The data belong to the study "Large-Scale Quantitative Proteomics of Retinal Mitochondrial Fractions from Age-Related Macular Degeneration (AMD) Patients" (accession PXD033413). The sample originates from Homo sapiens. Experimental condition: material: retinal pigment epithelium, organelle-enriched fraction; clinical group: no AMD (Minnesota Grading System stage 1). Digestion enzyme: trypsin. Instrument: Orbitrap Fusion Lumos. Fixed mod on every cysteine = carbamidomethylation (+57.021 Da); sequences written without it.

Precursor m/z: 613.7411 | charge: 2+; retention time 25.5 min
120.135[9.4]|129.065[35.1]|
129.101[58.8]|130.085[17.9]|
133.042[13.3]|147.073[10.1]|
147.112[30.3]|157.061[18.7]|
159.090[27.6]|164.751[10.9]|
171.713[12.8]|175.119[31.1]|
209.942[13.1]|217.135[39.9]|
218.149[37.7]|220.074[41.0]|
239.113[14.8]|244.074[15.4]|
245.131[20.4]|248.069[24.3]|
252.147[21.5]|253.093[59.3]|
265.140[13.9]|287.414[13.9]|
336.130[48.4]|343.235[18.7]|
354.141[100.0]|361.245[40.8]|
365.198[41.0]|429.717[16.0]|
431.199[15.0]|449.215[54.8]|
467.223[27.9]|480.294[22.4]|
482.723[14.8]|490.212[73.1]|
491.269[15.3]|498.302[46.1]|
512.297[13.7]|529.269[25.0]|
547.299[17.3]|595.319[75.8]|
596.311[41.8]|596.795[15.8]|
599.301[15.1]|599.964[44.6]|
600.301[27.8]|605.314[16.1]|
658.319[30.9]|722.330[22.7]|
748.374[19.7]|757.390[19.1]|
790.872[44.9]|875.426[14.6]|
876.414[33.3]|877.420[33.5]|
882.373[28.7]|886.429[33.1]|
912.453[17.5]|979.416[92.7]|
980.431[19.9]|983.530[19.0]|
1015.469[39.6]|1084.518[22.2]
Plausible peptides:
1. CSPCCACLAK, probability 99%
Modifications: only the fixed ones
Formula: C46H79N15O16S4
Theoretical neutral mass: 1225.4712 Da
Share of listed intensity explained: 24%
Bond coverage: 6 of 9
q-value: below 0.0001
From protein: Sodium/potassium/calcium exchanger 5 (SLC24A5, Q71RS6)
Protein positions: 228-237
Neutral mass: 1225.468 Da
Stretches of unproven order: C1-S2, C5-A6, C7-L8
Fragment matches:
120.135[9.4] ?|129.065[35.1] ?|
129.101[58.8] y1-18|130.085[17.9] y1-17|
133.042[13.3] a1|147.073[10.1] ?|
147.112[30.3] y1|157.061[18.7] ?|
159.090[27.6] ?|164.751[10.9] ?|
171.713[12.8] ?|175.119[31.1] ?|
209.942[13.1] ?|217.135[39.9] ?|
218.149[37.7] y2|220.074[41.0] a2|
239.113[14.8] ?|244.074[15.4] ?|
245.131[20.4] ?|248.069[24.3] b2|
252.147[21.5] ?|253.093[59.3] ?|
265.140[13.9] ?|287.414[13.9] ?|
336.130[48.4] ?|343.235[18.7] ?|
354.141[100.0] ?|361.245[40.8] ?|
365.198[41.0] ?|429.717[16.0] ?|
431.199[15.0] ?|449.215[54.8] ?|
467.223[27.9] ?|480.294[22.4] ?|
482.723[14.8] ?|490.212[73.1] y8^2+|
491.269[15.3] y4|498.302[46.1] ?|
512.297[13.7] ?|529.269[25.0] ?|
547.299[17.3] ?|595.319[75.8] ?|
596.311[41.8] ?|596.795[15.8] ?|
599.301[15.1] ?|599.964[44.6] ?|
600.301[27.8] ?|605.314[16.1] ?|
658.319[30.9] ?|722.330[22.7] y6|
748.374[19.7] ?|757.390[19.1] ?|
790.872[44.9] ?|875.426[14.6] ?|
876.414[33.3] ?|877.420[33.5] ?|
882.373[28.7] y7|886.429[33.1] ?|
912.453[17.5] ?|979.416[92.7] y8|
980.431[19.9] ?|983.530[19.0] ?|
1015.469[39.6] ?|1084.518[22.2] ?